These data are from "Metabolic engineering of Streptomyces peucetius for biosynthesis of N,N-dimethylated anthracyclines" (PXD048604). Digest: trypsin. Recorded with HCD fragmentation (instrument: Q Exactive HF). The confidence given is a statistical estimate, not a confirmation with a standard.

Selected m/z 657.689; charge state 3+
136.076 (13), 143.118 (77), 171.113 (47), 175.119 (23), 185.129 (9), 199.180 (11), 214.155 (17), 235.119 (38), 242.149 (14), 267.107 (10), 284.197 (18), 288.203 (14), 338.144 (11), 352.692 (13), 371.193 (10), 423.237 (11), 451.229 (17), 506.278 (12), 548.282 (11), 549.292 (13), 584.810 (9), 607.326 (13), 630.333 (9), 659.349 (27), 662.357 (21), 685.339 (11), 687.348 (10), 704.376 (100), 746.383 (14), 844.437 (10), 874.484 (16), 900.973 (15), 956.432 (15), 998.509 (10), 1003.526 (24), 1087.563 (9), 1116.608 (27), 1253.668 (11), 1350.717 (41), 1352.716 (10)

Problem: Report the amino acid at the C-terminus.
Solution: Arginine [R].

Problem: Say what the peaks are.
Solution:
ion	m/z
a2	143.118
b2	171.113
y1	175.119
int. LA	185.129
int. HP	235.119
int. EH	267.107
b3	284.197
int. AEH	338.144
y6^2+	352.692
int. LAEH	451.229
y4	506.278
int. PHLEA	548.282
b10^2+	549.292
b11^2+	584.810
y5	607.326
y6-17	687.348
y6	704.376
y15^2+	844.437
y8	874.484
y16^2+	900.973
y9	1003.526
y10	1116.608
y11	1253.668
y12	1350.717

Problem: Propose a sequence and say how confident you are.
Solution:
  AVLAEHPHLEAVPTLSMR (confidence 0.99)

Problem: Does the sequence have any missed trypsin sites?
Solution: It has none.